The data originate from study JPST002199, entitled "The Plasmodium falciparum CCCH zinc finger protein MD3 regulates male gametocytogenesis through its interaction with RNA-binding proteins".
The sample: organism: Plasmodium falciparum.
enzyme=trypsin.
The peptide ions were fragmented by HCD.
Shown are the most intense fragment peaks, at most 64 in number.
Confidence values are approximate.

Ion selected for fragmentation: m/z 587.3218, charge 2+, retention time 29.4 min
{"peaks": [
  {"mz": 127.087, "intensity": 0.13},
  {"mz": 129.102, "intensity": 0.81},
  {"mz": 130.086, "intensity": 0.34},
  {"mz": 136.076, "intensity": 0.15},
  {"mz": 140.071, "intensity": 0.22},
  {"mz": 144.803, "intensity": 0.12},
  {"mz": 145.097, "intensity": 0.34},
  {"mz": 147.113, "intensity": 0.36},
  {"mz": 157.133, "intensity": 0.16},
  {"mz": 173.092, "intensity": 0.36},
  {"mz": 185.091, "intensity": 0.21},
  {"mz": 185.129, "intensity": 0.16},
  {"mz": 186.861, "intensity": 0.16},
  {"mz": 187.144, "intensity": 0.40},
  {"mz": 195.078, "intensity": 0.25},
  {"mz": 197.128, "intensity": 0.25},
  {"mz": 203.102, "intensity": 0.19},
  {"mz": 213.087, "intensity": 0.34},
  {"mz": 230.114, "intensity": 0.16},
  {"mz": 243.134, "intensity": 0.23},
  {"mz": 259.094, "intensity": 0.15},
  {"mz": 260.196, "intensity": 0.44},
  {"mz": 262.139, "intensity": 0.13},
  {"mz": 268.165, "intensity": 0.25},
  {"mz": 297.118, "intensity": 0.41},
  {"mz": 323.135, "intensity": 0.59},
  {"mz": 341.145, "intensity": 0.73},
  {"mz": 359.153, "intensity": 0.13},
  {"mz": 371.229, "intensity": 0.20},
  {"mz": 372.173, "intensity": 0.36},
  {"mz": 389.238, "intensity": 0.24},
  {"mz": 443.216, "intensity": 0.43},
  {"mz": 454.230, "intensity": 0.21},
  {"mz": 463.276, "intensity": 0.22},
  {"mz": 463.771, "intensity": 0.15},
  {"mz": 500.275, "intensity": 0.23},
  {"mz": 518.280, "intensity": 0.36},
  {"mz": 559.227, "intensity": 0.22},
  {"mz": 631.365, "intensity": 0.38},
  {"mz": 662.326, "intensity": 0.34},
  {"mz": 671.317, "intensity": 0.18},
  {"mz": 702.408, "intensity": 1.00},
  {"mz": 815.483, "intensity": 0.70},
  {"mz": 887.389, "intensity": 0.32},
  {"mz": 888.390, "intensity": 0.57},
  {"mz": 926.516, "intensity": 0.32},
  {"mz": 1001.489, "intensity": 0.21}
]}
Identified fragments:
y1-H2O	129.102
y1-NH3	130.086
y1	147.113
internal-LA-CO	157.133
internal-LA	185.129
a2	203.102
b2-H2O	213.087
internal-TQ	230.114
internal-IE	243.134
internal-EE	259.094
y2	260.196
b3-H2O	341.145
b3	359.153
y3-H2O	371.229
internal-IEE	372.173
y3	389.238
b4-H2O	454.230
y4-H2O	500.275
y4	518.280
y5	631.365
y6	702.408
y7	815.483
y8-NH3	926.516
Possible peptides:
1) ETQLAIEEIK [80%]
2) ETQLALEEIK [20%]